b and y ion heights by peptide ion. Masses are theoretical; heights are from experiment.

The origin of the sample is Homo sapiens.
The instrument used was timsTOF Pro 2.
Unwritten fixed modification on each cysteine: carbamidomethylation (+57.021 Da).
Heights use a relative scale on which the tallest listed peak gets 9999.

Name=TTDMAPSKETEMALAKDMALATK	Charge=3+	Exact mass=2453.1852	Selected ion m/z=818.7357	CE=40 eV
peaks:
* 318.130 <9999> b3
* 319.198 <3681> y3
* 432.282 <3332> y4
* 449.170 <1875> b4
* 474.763 <6459> y9++
* 503.319 <4306> y5
* 520.207 <8886> b5
* 617.260 <1389> b6
* 632.344 <6459> y12++
* 634.359 <2917> y6
* 661.784 <6943> b12++
* 697.302 <4931> b13++
* 749.386 <1389> y7
* 789.363 <4443> b15++
* 811.910 <5761> y15++
* 832.387 <1666> b8
* 875.958 <4443> y16++
* 877.481 <3125> y8
* 910.924 <3332> b17++
* 919.474 <4792> y17++
* 948.518 <5488> y9
* 968.000 <5209> y18++
* 1003.518 <6943> y19++
* 1061.602 <4235> y10
* 1062.477 <4443> b10
* 1068.505 <4860> b20++
* 1069.039 <6943> y20++
* 1104.023 <5903> b21++
* 1126.552 <695> y21++
* 1132.639 <2917> y11
* 1191.520 <4306> b11
* 1493.770 <2361> y14
* 1506.682 <2084> b14
* 1577.719 <1597> b15

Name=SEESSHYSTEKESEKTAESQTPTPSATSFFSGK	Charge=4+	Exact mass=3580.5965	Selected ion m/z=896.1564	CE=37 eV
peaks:
* 514.756 <9999> y10++
* 613.806 <5932> y12++
* 664.330 <7797> y13++
* 672.335 <2627> y6
* 1020.437 <4406> b18++
* 1028.505 <4406> y10
* 1178.507 <7118> b21++
* 1226.605 <3474> y12
* 1277.557 <7797> b23++

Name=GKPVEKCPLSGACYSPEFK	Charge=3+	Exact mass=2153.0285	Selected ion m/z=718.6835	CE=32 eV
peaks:
* 465.705 <7001> y7++
* 505.279 <6332> b9++
* 511.287 <4799> b5
* 520.277 <600> y4
* 548.795 <6533> b10++
* 607.309 <3867> y5
* 758.334 <4067> y13++
* 770.372 <6865> y6
* 930.403 <9999> y7
* 930.935 <5600> b17++
* 936.437 <2866> y16++
* 984.963 <5468> y17++
* 1001.440 <4733> y8
* 1009.550 <5131> b9
* 1058.461 <600> y9
* 1224.641 <3601> b12

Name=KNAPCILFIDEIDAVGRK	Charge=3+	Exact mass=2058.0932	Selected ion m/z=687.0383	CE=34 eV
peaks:
* 243.145 <4631> b2
* 360.235 <5956> y3
* 558.306 <7353> y10++
* 571.266 <4780> b5
* 631.841 <6762> y11++
* 645.368 <3603> y6
* 651.332 <5366> b11++
* 684.350 <6249> b6
* 744.925 <8163> y13++
* 758.452 <5366> y7
* 797.434 <4118> b7
* 873.466 <9999> y15++
* 908.985 <5956> y16++
* 944.502 <4558> b8
* 1002.521 <4118> y9
* 1262.674 <1471> y11

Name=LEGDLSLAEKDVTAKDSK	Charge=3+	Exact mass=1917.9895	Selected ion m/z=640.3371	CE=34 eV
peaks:
* 243.134 <752> b2
* 300.155 <2392> b3
* 349.172 <2929> y3
* 415.182 <699> b4
* 477.267 <2178> y4
* 496.275 <2903> y9++
* 548.304 <1963> y5
* 560.796 <3171> y10++
* 596.314 <1478> y11++
* 615.298 <2365> b6
* 649.352 <1909> y6
* 652.856 <2231> y12++
* 696.372 <3466> y13++
* 728.383 <2151> b7
* 748.420 <2097> y7
* 752.914 <1236> y14++
* 810.428 <2124> y15++
* 838.939 <9999> y16++
* 843.433 <645> b16++
* 863.447 <2258> y8
* 903.460 <4140> y17++
* 928.462 <1156> b9
* 991.542 <269> y9
* 1120.584 <1183> y10
* 1191.622 <1371> y11
* 1304.706 <1371> y12
* 1442.737 <1639> b14
* 1504.822 <242> y14

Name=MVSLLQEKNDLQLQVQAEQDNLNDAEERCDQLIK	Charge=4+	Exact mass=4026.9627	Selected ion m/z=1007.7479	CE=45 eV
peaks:
* 231.116 <3198> b2
* 318.148 <9047> b3
* 431.232 <4421> b4
* 501.340 <6054> y4
* 544.316 <5307> b5
* 579.795 <9999> b10++
* 616.366 <4694> y5
* 631.314 <5375> y10++
* 636.337 <4694> b11++
* 672.375 <5644> b6
* 700.366 <4558> b12++
* 745.849 <6733> y12++
* 756.908 <9115> b13++
* 801.417 <1361> b7
* 802.391 <5239> y13++
* 820.937 <3945> b14++
* 859.412 <1496> y14++
* 870.472 <9457> b15++
* 916.926 <8842> y15++
* 929.512 <4218> b8
* 932.498 <4558> y7
* 934.501 <4829> b16++
* 970.020 <8705> b17++
* 980.955 <7006> y16++
* 1045.476 <6259> y17++
* 1080.995 <2176> y18++
* 1098.570 <2041> b19++
* 1145.024 <8300> y19++
* 1158.582 <2722> b10
* 1190.583 <3130> y9
* 1194.558 <5239> y20++
* 1258.588 <6054> y21++
* 1271.666 <5507> b11
* 1315.130 <2448> y22++
* 1326.668 <2788> b23++
* 1399.725 <612> b12
* 1493.215 <4013> y25++
* 1512.809 <3061> b13
* 1603.774 <2856> y13

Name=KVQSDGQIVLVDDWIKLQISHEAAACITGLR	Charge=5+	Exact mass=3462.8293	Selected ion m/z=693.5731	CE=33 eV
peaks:
* 446.272 <5800> y4
* 559.356 <3867> y5
* 584.340 <5131> b11++
* 699.862 <9999> y13++
* 719.387 <1933> y6
* 743.368 <4599> b7
* 792.407 <3000> b14++
* 856.452 <3798> b8
* 861.461 <4133> y8
* 969.538 <7465> b17++
* 1091.576 <3667> y19++

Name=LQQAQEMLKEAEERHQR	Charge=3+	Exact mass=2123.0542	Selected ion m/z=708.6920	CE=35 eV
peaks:
* 370.208 <1273> b3
* 440.236 <2636> y3
* 441.246 <4182> b4
* 463.234 <2910> y7++
* 527.755 <5136> y8++
* 569.304 <2910> b5
* 591.802 <5092> y9++
* 698.347 <2500> b6
* 713.865 <4091> y11++
* 778.386 <4682> y12++
* 842.415 <6454> y13++
* 842.920 <4318> b14++
* 877.934 <5180> y14++
* 925.460 <3501> y7
* 941.963 <9999> y15++
* 942.471 <7636> b8
* 1005.992 <2273> y16++

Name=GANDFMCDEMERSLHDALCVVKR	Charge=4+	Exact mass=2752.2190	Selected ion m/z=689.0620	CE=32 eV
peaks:
* 243.109 <8500> b3
* 358.136 <9999> b4
* 501.351 <5698> y4
* 505.204 <7900> b5
* 549.298 <6699> y9++
* 636.245 <6801> b6
* 661.381 <7597> y5
* 727.406 <8900> y12++
* 774.465 <6899> y6
* 845.503 <8598> y7
* 911.302 <3899> b8
* 960.530 <4899> y8
* 979.483 <6201> y16++
* 990.388 <8598> b17++
* 1059.498 <7402> y17++
* 1097.588 <8798> y9
* 1125.018 <8300> y18++
* 1126.945 <900> b19++
* 1176.479 <4899> b20++

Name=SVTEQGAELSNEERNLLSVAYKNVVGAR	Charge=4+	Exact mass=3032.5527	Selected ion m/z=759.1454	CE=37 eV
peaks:
* 417.198 <8354> b4
* 615.357 <7397> y6
* 673.315 <8627> b7
* 906.516 <3288> y8
* 977.553 <9999> y9
* 1245.559 <1233> b12

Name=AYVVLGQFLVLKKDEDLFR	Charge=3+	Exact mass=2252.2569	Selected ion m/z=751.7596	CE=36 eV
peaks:
* 235.108 <4628> b2
* 334.176 <8022> b3
* 433.245 <4443> b4
* 525.783 <2160> y8++
* 546.329 <7099> b5
* 582.325 <5185> y9++
* 603.350 <6420> b6
* 631.859 <5556> y10++
* 679.341 <4260> y5
* 688.401 <5185> y11++
* 761.935 <9384> y12++
* 794.368 <8764> y6
* 825.964 <9999> y13++
* 854.475 <7343> y14++
* 910.004 <2407> b16++
* 911.017 <4692> y15++
* 922.463 <6479> y7
* 960.551 <6420> y16++
* 966.546 <4875> b17++
* 1010.086 <8271> y17++
* 1050.558 <3025> y8
* 1091.617 <3210> y18++
* 1163.642 <3210> y9
* 1203.714 <2284> b11
* 1375.794 <5371> y11

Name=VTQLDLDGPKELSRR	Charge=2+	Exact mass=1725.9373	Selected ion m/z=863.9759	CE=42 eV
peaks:
* 557.293 <9999> b5
* 660.379 <2856> y5
* 670.377 <4821> b6
* 785.404 <2619> b7
* 942.548 <2739> y8
* 1170.659 <536> y10

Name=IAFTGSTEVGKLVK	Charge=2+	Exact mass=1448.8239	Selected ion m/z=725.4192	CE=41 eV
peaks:
* 332.197 <9335> b3
* 359.265 <3867> y3
* 433.245 <3425> b4
* 487.360 <2761> y4
* 544.382 <4697> y5
* 643.450 <9999> y6
* 772.493 <5688> y7
* 807.388 <2651> b8
* 873.540 <2154> y8
* 960.572 <5195> y9
* 963.478 <497> b10
* 1017.594 <3811> y10
* 1091.573 <3315> b11
* 1118.642 <4860> y11
* 1204.657 <3425> b12
* 1265.710 <3369> y12
* 1303.726 <2761> b13
* 1336.747 <2209> y13

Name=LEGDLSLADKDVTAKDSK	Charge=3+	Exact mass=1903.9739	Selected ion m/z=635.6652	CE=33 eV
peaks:
* 234.145 <3127> y2
* 243.134 <2253> b2
* 415.182 <965> b4
* 477.267 <1931> y4
* 496.275 <1655> y9++
* 548.304 <1747> y5
* 553.788 <1333> y10++
* 589.307 <2046> y11++
* 615.298 <1218> b6
* 645.849 <1999> y12++
* 649.352 <1034> y6
* 689.365 <1564> y13++
* 745.907 <3012> y14++
* 748.420 <735> y7
* 803.420 <2207> y15++
* 831.931 <9999> y16++
* 836.425 <1908> b16++
* 863.447 <1723> y8
* 896.452 <2690> y17++
* 914.447 <1103> b9
* 991.542 <1402> y9
* 1106.569 <2529> y10
* 1157.568 <207> b11
* 1177.606 <782> y11
* 1290.690 <989> y12
* 1377.722 <1196> y13
* 1490.806 <460> y14